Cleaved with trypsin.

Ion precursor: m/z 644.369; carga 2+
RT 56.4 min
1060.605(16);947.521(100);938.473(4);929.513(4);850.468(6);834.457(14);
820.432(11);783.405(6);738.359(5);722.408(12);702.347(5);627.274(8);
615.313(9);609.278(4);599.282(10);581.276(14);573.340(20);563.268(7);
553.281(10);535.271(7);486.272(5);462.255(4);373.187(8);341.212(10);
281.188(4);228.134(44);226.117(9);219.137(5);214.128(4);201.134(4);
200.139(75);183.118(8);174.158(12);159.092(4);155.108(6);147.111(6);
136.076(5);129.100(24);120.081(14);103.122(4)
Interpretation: NIIPQFLESVK [very strong]
PTMs: none; Elemental formula: C60H98N14O17; Monoisotopic mass: 1286.7234 Da; Share of listed intensity explained: 60%; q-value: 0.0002; Order taken from the database: N1-I2, F6-L7, E8-V10
Assigned peaks:
120.081	immonium F
147.111	y1
200.139	a2
226.117	internal PQ
228.134	b2
373.187	internal PQF
462.255	y4
486.272	internal IPQF
615.313	internal PQFLE
702.347	internal PQFLES
722.408	y6
850.468	y7
929.513	y8-18
947.521	y8
1060.605	y9